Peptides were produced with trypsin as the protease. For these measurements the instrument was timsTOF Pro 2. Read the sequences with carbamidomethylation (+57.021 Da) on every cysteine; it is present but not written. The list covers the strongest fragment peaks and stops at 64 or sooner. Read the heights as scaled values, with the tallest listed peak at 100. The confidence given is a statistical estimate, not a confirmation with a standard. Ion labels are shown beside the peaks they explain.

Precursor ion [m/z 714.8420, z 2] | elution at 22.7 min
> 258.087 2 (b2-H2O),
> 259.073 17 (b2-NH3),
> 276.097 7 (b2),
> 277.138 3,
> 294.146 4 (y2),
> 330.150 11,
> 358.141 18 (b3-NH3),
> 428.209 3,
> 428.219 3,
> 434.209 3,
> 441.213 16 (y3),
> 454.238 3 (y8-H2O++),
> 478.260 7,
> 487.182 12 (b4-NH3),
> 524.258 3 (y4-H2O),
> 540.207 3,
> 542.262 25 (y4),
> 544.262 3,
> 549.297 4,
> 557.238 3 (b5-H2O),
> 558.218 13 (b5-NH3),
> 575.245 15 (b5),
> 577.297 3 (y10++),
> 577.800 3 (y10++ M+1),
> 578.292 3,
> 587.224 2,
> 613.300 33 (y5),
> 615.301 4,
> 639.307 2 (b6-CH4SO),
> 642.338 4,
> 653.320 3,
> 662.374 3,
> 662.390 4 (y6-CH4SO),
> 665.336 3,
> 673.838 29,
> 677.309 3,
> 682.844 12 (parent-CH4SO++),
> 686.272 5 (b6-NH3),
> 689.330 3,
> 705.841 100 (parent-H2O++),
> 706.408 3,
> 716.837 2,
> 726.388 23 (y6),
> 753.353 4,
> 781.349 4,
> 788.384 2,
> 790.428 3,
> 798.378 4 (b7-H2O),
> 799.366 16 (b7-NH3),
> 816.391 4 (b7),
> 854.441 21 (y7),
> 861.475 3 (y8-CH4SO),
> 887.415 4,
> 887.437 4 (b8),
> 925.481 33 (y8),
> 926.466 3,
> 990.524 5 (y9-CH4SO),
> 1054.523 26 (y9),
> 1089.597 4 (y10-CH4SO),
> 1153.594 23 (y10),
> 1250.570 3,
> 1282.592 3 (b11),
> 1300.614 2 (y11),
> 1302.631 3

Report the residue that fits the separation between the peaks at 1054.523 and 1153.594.
Gap 99.071: valine (V), residue mass 99.068.

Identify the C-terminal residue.
Lysine, written K.

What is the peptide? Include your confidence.
* QM(+15.99)VEAQLATFM(+15.99)K | 99%

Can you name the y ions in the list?
y2, y3, y4, y5, y6, y7, y8, y9, y10 and y11.